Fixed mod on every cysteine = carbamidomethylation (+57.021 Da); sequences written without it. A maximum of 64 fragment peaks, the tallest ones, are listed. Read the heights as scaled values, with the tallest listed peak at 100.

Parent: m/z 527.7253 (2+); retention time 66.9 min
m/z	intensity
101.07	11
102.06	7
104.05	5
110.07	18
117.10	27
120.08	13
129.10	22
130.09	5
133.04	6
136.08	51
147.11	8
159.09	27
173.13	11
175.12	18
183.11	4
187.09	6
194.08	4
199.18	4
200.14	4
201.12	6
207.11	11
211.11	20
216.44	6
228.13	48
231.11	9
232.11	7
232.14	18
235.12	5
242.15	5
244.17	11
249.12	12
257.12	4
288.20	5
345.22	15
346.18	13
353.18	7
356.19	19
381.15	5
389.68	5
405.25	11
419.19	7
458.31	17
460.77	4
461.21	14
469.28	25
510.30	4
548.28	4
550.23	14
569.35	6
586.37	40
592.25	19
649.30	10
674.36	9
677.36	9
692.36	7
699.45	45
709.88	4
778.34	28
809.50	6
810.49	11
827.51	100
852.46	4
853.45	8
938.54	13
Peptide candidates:
1. EFWMDGNR (confidence 0.99)
Elemental formula: C46H63N13O14S | Precursor mass error: +2.1 ppm | Intensity explained: 18% | Cleavages seen: 5 of 7 | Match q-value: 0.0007 | From protein: Erbin (Erbin, Q80TH2) | Protein positions: 211-218 | Protein's organism: Mus musculus | Order not shown by the fragments: E1-F2, G6-N7
Identified fragments: 102.06 is a_1; 104.05 is M immonium; 120.08 is F immonium; 159.09 is W immonium; 175.12 is y_1; 249.12 is a_2; 346.18 is y_3; 381.15 is y_6-NH3++; 461.21 is y_4; 592.25 is y_5; 778.34 is y_6
Probably co-isolated: VQQIQLLGR, charge 2, m/z 527.82; its peaks: 228.13 is b_2; 232.14 is y_2; 345.22 is y_3; 356.19 is b_3; 458.31 is y_4; 586.37 is y_5; 699.45 is y_6; 827.51 is y_7

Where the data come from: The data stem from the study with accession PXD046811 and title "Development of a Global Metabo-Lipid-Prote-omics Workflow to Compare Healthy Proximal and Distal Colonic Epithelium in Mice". Derived from Mus musculus. The sample: genotype: wild type; health: healthy. Digestion: trypsin. Data were collected with HCD fragmentation on Q Exactive HF-X.